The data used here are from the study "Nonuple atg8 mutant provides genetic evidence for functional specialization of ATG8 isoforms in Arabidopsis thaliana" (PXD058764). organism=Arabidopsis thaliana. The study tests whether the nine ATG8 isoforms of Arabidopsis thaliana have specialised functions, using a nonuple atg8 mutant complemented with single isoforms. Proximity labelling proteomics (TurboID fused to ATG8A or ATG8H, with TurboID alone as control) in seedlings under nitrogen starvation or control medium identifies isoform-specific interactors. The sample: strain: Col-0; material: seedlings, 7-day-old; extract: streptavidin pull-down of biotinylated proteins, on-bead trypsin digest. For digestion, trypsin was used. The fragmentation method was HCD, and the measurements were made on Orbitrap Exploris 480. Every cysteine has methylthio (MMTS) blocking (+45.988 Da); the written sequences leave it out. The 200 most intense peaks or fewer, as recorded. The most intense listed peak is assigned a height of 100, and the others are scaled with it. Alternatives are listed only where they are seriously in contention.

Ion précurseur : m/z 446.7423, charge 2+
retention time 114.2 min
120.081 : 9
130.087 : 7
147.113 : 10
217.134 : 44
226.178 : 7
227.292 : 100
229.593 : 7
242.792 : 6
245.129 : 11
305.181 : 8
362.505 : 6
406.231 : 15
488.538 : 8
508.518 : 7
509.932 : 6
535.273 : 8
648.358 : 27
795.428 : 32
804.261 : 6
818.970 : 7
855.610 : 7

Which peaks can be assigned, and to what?
y(1) +K	147.11
y(3) +SA	305.18
y(4) +T	406.23
y(5) +E	535.27
y(6) +L	648.36
y(7) +F	795.43
b(2) +PF	245.13
y(1)-NH3	130.09
a(2)	217.13
immonium F	120.08

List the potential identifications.
PFLETSAK (99%)

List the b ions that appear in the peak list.
b2.

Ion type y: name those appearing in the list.
y1, y3, y4, y5, y6 and y7.

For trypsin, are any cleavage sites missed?
No missed sites.